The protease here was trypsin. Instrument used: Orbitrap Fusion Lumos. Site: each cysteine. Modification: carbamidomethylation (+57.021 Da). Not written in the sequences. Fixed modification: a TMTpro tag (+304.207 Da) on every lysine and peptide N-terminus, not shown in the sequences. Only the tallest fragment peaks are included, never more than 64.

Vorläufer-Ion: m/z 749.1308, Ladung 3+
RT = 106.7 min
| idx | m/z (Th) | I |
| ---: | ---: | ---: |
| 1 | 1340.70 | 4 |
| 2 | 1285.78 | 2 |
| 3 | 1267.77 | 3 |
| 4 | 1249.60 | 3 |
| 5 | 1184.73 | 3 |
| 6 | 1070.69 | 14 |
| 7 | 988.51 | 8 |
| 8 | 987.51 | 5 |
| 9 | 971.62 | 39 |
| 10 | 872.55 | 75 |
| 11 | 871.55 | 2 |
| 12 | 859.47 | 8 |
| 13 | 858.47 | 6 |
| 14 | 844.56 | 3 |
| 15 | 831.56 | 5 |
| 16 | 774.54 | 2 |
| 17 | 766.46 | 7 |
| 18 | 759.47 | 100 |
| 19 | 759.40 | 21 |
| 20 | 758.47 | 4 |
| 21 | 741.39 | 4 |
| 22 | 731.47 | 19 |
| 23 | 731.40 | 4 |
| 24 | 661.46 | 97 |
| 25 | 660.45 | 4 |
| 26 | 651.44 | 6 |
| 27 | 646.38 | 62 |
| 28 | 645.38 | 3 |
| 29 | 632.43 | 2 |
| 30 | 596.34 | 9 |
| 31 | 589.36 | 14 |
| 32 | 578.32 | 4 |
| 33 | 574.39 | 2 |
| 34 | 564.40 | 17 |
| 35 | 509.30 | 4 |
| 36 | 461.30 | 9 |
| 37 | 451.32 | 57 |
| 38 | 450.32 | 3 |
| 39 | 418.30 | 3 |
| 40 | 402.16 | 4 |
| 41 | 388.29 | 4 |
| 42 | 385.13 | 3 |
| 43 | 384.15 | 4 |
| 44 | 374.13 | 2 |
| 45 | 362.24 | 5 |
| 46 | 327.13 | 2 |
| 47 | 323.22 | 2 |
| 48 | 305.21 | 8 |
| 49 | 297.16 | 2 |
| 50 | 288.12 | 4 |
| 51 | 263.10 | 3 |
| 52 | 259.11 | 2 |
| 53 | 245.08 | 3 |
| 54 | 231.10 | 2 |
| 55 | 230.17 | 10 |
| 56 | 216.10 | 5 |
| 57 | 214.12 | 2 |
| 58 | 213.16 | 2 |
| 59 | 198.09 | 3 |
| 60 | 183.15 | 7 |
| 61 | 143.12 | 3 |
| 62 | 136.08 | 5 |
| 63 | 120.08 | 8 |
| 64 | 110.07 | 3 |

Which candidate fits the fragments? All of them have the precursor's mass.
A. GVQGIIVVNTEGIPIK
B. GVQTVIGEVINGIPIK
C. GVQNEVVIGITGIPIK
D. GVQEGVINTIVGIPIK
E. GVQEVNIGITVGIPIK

The answer is A, GVQGIIVVNTEGIPIK. Compare the matched b and y ions: 15 for A, 8 for B, 8 for C, 8 for D and 8 for E.

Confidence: confident, 99%
Peak identities: 198.09: int. NT-H2O; 213.16: int. IV; 214.12: int. VN; 216.10: int. NT; 231.10: int. TE; 288.12: int. TEG; 305.21: tag ion; 362.24: b1; 402.16: int. NTEG; 451.32: y1; 461.30: b2; 564.40: y2; 589.36: b3; 646.38: b4; 661.46: y3; 731.47: a5; 759.47: b5; 774.54: y4; 831.56: y5; 844.56: a6; 872.55: b6; 971.62: b7; 1070.69: b8; 1184.73: b9; 1267.77: b10-H2O; 1285.78: b10